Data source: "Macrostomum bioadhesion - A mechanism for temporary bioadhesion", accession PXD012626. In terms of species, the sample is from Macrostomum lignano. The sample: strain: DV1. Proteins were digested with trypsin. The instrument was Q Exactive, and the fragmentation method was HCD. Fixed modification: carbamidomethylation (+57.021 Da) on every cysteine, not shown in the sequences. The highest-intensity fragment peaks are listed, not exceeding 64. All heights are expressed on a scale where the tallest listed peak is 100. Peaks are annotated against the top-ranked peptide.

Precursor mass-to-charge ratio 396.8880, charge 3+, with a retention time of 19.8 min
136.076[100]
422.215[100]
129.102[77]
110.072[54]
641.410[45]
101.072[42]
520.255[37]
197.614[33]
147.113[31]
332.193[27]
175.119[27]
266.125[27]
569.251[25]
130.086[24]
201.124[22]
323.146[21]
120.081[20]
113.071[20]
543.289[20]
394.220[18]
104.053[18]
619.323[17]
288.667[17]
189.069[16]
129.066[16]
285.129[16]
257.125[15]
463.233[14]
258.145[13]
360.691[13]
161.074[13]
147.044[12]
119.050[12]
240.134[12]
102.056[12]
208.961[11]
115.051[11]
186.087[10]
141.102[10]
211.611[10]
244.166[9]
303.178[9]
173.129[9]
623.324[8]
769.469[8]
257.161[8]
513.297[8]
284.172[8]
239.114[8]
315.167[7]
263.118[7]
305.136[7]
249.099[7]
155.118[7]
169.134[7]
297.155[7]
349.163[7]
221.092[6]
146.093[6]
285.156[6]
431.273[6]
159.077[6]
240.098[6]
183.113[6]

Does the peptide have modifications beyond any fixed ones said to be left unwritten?
No, nothing to report.

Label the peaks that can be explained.
101.072 is imm. Q, 136.076 is imm. Y, 175.119 is y1, 221.092 is b2, 303.178 is y3, 431.273 is y4, 513.297 is y10++, 641.410 is y6, 769.469 is y7

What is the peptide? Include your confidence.
YGAQQPLKGAR
Confidence: 0.99

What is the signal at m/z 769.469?
m/z 769.469 is labelled y7, which refers to the last 7 residues (QPLKGAR), charge 1+.

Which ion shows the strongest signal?
What appears at m/z 136.076 is imm. Y, namely the immonium ion of tyrosine.